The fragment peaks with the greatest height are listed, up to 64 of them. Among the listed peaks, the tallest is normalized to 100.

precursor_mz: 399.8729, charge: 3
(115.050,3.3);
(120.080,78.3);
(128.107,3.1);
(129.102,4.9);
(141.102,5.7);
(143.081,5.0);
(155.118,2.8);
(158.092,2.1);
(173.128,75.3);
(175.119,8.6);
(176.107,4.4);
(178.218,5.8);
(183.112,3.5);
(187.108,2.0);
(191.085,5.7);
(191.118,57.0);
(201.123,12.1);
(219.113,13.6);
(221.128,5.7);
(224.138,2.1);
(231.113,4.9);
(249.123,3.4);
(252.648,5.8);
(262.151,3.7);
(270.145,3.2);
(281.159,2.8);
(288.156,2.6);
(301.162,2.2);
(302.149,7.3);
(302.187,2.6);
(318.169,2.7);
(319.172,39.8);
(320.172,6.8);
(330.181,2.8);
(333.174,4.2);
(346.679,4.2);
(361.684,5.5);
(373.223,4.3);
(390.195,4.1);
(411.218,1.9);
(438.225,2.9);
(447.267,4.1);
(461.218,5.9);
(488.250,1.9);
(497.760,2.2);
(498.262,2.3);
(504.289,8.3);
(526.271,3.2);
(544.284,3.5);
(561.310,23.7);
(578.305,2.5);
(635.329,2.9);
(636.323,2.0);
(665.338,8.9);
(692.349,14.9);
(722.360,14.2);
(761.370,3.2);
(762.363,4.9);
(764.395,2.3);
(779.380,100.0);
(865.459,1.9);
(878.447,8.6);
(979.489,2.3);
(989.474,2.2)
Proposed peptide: AFTVSMK[GG]GSR, 99%
PTMs: a diglycine remnant of ubiquitin on K7
Formula: C50H84N16O16S
Calculated monoisotopic mass: 1196.5972 Da
Mass error: -0.3 ppm
Bonds covered: 8 of 9
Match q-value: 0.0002
Taxon: Homo sapiens
Peak annotations:
(115.050,3.3) [?];
(120.080,78.3) [F immonium];
(128.107,3.1) [?];
(129.102,4.9) [?];
(141.102,5.7) [?];
(143.081,5.0) [?];
(155.118,2.8) [?];
(158.092,2.1) [y1-NH3];
(173.128,75.3) [internal-TV-CO];
(175.119,8.6) [y1];
(176.107,4.4) [?];
(178.218,5.8) [?];
(183.112,3.5) [internal-TV-H2O];
(187.108,2.0) [internal-VS];
(191.085,5.7) [?];
(191.118,57.0) [a2];
(201.123,12.1) [internal-TV];
(219.113,13.6) [b2];
(221.128,5.7) [internal-FT-CO];
(224.138,2.1) [?];
(231.113,4.9) [internal-FT-H2O];
(249.123,3.4) [internal-FT];
(252.648,5.8) [?];
(262.151,3.7) [y2];
(270.145,3.2) [internal-TVS-H2O];
(281.159,2.8) [y4++];
(288.156,2.6) [internal-TVS];
(301.162,2.2) [y3-H2O];
(302.149,7.3) [b3-H2O];
(302.187,2.6) [?];
(318.169,2.7) [?];
(319.172,39.8) [y3];
(320.172,6.8) [?];
(330.181,2.8) [?];
(333.174,4.2) [?];
(346.679,4.2) [y5++];
(361.684,5.5) [?];
(373.223,4.3) [?];
(390.195,4.1) [y6++];
(411.218,1.9) [?];
(438.225,2.9) [?];
(447.267,4.1) [?];
(461.218,5.9) [internal-SMK[GG]];
(488.250,1.9) [b5-H2O];
(497.760,2.2) [?];
(498.262,2.3) [?];
(504.289,8.3) [?];
(526.271,3.2) [?];
(544.284,3.5) [y4-NH3];
(561.310,23.7) [y4];
(578.305,2.5) [?];
(635.329,2.9) [?];
(636.323,2.0) [?];
(665.338,8.9) [?];
(692.349,14.9) [y5];
(722.360,14.2) [?];
(761.370,3.2) [y6-H2O];
(762.363,4.9) [?];
(764.395,2.3) [?];
(779.380,100.0) [y6];
(865.459,1.9) [?];
(878.447,8.6) [y7];
(979.489,2.3) [y8];
(989.474,2.2) [?]

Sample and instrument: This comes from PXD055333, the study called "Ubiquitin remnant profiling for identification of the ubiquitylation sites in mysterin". The sample was obtained from Homo sapiens. Sample details: strain: HEK293T; material: cells; genotype: mysterin RZ finger mutant (H4509A) overexpression; extract: K-ε-GG ubiquitin remnant peptide enrichment. Protease for the digest: trypsin. Fragmentation by HCD; spectra measured on Orbitrap Fusion Lumos.